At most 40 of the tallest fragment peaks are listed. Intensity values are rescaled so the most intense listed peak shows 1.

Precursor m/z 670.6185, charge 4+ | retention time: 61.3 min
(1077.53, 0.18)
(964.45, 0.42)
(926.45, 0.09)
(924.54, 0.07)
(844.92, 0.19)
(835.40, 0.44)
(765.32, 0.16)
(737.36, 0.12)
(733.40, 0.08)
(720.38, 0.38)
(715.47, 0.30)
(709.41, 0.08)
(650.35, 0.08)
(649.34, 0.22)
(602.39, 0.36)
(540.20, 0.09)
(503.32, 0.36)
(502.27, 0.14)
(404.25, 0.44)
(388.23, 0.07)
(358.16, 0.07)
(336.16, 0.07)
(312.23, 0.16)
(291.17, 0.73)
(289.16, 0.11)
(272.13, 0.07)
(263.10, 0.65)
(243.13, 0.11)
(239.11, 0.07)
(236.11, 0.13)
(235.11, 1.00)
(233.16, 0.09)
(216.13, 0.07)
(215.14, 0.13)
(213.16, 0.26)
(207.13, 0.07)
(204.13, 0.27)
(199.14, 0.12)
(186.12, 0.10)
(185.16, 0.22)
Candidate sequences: {"SKPHTIFLPQHTDADYILVVLSGK": 0.90}
Theoretical neutral mass: 2678.4432 Da; Bond coverage: 10 of 23; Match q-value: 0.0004; Measured neutral mass: 2678.445 Da
Ion assignments: y2-H2O 186.12; y2 204.13; b2 216.13; y3 291.17; int. LVV 312.23; int. PHT 336.16; y4 404.25; y5 503.32; y6 602.39; int. PHTIFL 709.41; y7 715.47; b15++ 844.92; b8 924.54; b16++ 926.45
Probably mixed in: DFLEDAFNVNR (2+, m/z 670.32): b2 263.10; y2 289.16; y3 388.23; y4 502.27; y5 649.34; y6 720.38; y7 835.40; y8 964.45; y9 1077.53

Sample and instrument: The digestion used trypsin. Peptides were fragmented with HCD.